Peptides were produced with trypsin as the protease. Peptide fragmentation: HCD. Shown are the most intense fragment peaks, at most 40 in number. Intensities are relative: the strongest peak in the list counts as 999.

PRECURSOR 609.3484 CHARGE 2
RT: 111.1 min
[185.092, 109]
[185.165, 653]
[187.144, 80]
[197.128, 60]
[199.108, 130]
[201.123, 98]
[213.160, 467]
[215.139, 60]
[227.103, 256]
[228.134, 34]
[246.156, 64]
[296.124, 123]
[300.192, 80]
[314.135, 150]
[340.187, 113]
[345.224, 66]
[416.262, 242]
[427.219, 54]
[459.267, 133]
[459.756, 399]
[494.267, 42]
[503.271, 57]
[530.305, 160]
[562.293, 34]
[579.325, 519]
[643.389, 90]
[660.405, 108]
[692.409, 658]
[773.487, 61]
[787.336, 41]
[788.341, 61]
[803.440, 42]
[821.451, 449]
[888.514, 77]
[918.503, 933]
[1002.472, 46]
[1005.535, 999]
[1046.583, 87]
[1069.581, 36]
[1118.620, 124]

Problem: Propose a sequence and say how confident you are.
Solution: VLSPELYAVAR
Chance of being right: 99%

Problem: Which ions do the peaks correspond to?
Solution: [(185.092, "internal-SP"), (185.165, "a2"), (199.108, "internal-PE-CO"), (201.123, "internal-LS"), (213.160, "b2"), (227.103, "internal-PE"), (246.156, "y2"), (296.124, "internal-SPE-H2O"), (300.192, "b3"), (314.135, "internal-SPE"), (340.187, "internal-PEL"), (345.224, "y3"), (416.262, "y4"), (427.219, "internal-LSPE"), (459.756, "y8^2"), (494.267, "y9-H2O^2"), (503.271, "y9^2"), (562.293, "y5-NH3"), (579.325, "y5"), (692.409, "y6"), (803.440, "y7-H2O"), (821.451, "y7"), (918.503, "y8"), (1005.535, "y9"), (1118.620, "y10")]
Another precursor seems to contribute: VAGTDITSAIIR [z=2] - b3 228.134, y6 660.405, y7 773.487, y8 888.514, y10 1046.583